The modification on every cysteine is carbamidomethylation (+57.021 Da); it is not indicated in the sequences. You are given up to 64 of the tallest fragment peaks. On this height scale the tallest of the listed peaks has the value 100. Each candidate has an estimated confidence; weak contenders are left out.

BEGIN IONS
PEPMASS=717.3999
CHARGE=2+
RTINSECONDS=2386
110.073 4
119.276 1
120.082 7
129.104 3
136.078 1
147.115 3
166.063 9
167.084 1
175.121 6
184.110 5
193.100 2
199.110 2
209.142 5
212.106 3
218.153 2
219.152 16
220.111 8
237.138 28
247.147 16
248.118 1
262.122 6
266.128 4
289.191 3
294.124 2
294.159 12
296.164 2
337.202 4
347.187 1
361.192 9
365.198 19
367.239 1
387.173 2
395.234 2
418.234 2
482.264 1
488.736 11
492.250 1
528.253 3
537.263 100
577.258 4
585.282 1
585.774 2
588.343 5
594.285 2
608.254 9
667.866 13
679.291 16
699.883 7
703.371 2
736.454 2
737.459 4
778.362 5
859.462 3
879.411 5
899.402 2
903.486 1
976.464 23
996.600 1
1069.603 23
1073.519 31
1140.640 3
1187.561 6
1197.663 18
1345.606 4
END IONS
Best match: VHGAPLGVDGIEAAK - 99%
Formula: C63H104N18O20; Monoisotopic mass: 1432.7674 Da; Matched intensity: 32%; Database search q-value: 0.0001; Protein: Transketolase (tkt, A0AAW9JZU0); Location: 261-275; Observed mass: 1432.785 Da
Assignments: y1 +K = 147.115; y2 +A = 218.153; y3 +A = 289.191; y4 +E = 418.234; y6 +GI = 588.343; y7 +D = 703.371; y9 +GV = 859.462; y11 +PL = 1069.603; y12 +A = 1140.640; y13 +G = 1197.663; y14++ +H = 667.866; b2 +VH = 237.138; b3 +G = 294.159; b4 +A = 365.198; b10 = 903.486; y1-H2O = 129.104; b4-H2O = 347.187; a2 = 209.142; a4 = 337.202; int. HGA = 266.128; int. PLGV = 367.239; int. PLGVD = 482.264; imm(H) = 110.073
Likely interfering peptide: VFNPPTVAGTCDR, 2+, precursor 717.36. Ions: y1 = 175.121; b2 = 247.147; b3 = 361.192; y5 = 608.254; y6 = 679.291; y7 = 778.362; y8 = 879.411; y9 = 976.464; y10 = 1073.519; y11 = 1187.561

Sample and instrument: Conditions of this sample: material: bacterial cells; medium: meat simulation medium; time: exponential growth phase. The digest was prepared with trypsin. Peptides were fragmented with HCD and the spectra were recorded on Q Exactive HF-X.